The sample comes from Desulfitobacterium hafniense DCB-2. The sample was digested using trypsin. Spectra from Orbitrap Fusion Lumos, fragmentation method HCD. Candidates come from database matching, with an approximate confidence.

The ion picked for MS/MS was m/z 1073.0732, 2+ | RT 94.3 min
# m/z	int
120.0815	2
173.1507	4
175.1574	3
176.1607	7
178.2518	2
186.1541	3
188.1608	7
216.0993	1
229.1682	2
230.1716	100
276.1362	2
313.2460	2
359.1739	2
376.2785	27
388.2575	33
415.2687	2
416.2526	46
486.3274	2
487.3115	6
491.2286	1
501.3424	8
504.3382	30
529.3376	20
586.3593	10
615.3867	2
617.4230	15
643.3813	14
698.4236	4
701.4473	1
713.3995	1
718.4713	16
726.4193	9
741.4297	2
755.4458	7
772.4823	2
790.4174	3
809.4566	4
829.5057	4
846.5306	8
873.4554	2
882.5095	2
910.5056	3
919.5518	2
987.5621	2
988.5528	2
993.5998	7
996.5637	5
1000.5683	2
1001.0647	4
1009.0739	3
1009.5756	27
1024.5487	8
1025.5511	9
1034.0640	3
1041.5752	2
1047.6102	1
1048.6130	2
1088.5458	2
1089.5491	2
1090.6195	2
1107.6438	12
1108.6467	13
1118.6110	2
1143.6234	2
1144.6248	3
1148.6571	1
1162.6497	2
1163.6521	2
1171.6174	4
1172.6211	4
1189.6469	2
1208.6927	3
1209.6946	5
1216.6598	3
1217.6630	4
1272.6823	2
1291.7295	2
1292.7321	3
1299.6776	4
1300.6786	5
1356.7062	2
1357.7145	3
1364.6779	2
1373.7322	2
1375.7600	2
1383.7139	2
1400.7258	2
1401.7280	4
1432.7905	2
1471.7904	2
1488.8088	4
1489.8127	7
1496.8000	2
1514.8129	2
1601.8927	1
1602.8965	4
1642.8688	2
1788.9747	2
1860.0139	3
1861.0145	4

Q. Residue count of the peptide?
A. The peptide is 14 residues long.

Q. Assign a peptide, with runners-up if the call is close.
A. [+229.1629]-WLGGM[+15.9949]M[+15.9949]TNFQTIQK[+229.1629] (99%)

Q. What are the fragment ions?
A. 376.2785: y1; 504.3382: y2; 617.4230: y3; 718.4713: y4; 846.5306: y5; 993.5998: y6; 1107.6438: y7; 1208.6927: y8; 416.2526: b1; 529.3376: b2; 586.3593: b3; 643.3813: b4; 790.4174: b5; 486.3274: y2-18; 487.3115: y2-17; 701.4473: y4-17; 829.5057: y5-17; 1090.6195: y7-17; 1291.7295: y9-64; 726.4193: b5-64; 873.4554: b6-64; 1088.5458: b8-64; 388.2575: a1; 501.3424: a2; 615.3867: a4; 216.0993: int TN; 276.1362: int FQ; 491.2286: int TNFQ; 120.0815: Imm-F; 230.1716: tag ion; 1089.5491: b8-64 isotope; 1108.6467: y7 isotope; 1209.6946: y8 isotope; 1292.7321: y9-64 isotope

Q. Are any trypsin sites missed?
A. Zero.